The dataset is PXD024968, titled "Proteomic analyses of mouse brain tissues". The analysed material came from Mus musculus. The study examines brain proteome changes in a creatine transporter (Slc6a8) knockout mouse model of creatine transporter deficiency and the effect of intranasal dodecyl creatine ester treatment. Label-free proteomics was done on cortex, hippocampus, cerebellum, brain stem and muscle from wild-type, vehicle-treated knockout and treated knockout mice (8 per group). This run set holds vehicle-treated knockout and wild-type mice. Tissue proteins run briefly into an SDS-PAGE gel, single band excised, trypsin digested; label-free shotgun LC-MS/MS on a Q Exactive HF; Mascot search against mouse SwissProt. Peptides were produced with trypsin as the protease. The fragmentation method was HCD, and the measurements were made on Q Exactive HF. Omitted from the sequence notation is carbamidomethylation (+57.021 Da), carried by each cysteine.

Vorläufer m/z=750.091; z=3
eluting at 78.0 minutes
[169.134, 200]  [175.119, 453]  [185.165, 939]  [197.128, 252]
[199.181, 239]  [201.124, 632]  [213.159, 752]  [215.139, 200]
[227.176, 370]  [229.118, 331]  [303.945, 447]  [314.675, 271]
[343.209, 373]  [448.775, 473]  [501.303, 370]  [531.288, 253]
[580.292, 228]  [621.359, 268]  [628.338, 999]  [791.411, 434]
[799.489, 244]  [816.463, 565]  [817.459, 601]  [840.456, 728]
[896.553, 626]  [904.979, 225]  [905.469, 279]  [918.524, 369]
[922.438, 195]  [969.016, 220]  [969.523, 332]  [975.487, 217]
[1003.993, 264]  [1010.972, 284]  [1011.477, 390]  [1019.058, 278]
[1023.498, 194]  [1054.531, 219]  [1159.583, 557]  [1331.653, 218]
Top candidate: not identified